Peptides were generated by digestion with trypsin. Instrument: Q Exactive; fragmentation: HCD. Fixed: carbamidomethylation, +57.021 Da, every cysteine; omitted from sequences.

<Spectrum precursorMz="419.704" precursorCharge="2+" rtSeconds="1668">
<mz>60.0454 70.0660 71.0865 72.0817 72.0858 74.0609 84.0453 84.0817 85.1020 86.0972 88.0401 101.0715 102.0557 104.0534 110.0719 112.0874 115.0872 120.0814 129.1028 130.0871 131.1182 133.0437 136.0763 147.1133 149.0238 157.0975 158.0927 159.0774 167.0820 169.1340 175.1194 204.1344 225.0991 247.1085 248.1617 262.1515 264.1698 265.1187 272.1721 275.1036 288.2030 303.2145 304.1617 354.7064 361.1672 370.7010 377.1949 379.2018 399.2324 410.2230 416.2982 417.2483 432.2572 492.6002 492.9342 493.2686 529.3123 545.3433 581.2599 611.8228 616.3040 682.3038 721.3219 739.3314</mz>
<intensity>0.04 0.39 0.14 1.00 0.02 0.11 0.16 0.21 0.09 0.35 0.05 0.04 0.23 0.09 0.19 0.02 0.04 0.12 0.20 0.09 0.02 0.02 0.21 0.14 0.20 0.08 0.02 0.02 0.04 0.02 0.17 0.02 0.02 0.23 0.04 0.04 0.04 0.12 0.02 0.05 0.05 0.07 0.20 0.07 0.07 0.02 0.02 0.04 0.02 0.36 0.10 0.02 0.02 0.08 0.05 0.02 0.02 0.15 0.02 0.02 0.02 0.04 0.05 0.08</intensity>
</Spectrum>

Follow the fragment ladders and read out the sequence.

For the precursor at m/z 419.704 in charge state 2+, the neutral mass is 837.393 Da.

From the C-terminus, the y series, with water plus one proton (19.018) as its origin:
y1 147.1133: +128.0955 = K
y2 248.1617: +101.0484 = T
y3 379.2018: +131.0401 = M
y5 581.2599: +202.0581 = perhaps A + M, or D + S (order unknown)
y6 682.3038: +101.0439 = T
y7 739.3314: +57.0276 = G
Whole peptide (MH+) minus the last y ion: 99.07 = V

So far the sequence reads VGT[202.0581]MTK, with masses in place of the unread parts.

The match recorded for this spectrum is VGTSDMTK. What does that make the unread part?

The gap of 202.0581 is SD, calculated 202.059.
Its calculated mass is 837.390 Da, and the precursor gives 837.393.

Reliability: very high, 99%
Peak identities: 147.11 = y1+, 248.16 = y2+, 379.20 = y3+, 581.26 = y5+, 682.30 = y6+, 739.33 = y7+, 157.10 = b2+, 130.09 = y1-NH3+, 721.32 = y7-H2O+, 361.17 = y7-H2O++, 129.10 = a2+, 60.05 = immonium S, 72.08 = immonium V, 74.06 = immonium T, 84.08 = immonium K-NH3, 88.04 = immonium D, 104.05 = immonium M